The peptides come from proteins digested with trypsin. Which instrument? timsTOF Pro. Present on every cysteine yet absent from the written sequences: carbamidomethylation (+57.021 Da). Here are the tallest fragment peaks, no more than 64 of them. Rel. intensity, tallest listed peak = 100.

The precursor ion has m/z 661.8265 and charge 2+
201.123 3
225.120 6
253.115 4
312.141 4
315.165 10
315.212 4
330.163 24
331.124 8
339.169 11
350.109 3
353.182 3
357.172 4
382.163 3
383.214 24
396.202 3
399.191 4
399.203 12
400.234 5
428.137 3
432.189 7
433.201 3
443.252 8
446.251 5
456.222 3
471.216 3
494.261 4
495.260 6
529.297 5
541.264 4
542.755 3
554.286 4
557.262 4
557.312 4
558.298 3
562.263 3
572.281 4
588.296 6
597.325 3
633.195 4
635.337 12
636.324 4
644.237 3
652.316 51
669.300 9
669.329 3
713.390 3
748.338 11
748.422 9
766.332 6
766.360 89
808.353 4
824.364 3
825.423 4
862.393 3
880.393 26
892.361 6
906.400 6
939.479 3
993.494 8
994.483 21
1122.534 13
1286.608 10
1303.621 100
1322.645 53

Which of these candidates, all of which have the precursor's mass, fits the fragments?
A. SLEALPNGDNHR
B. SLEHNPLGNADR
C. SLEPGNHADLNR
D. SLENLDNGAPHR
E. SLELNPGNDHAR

Candidate E, SLELNPGNDHAR.

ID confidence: confident, 99%
Marked peaks: 201.123 is b2 | 330.163 is b3 | 383.214 is y3 | 432.189 is y8-NH3++ | 443.252 is b4 | 636.324 is b6-H2O | 669.300 is y6 | 748.338 is y7-H2O | 766.360 is y7 | 825.423 is b8 | 862.393 is y8-H2O | 880.393 is y8 | 993.494 is y9 | 1122.534 is y10 | 1322.645 is parent